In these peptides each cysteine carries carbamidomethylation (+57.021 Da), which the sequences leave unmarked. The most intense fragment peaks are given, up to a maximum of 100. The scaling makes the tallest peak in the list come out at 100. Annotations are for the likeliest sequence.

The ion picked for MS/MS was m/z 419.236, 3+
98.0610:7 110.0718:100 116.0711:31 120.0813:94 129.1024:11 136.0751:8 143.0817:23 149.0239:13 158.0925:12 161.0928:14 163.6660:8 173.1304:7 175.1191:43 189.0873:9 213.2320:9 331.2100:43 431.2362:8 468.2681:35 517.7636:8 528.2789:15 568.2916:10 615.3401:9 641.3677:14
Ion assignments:
y(1) 175.12
y(3) 331.21
y(4) 468.27
y(5) 615.34
b(4) 528.28
b(5) 641.37
y(1)-NH3 158.09
imm. H 110.07
imm. F 120.08
Peptide call: ERLEIFHGVR
Certainty: 99%
Lower-ranked matches: -
Elemental formula: C56H90N18O15 | Monoisotopic mass: 1254.6833 Da | Bonds covered: 5 of 9 | Protein match: Chaperone protein ClpB (clpB_1, A0A4Y4B7Q1) | Measured neutral mass: 1254.686 Da

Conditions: Organism: Microbacterium sp. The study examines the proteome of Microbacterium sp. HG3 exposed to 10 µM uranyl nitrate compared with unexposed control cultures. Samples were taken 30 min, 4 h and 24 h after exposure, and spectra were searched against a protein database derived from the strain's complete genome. Sample conditions: strain: HG3. The digesting enzyme was trypsin. The mass spectrometer was Q Exactive HF.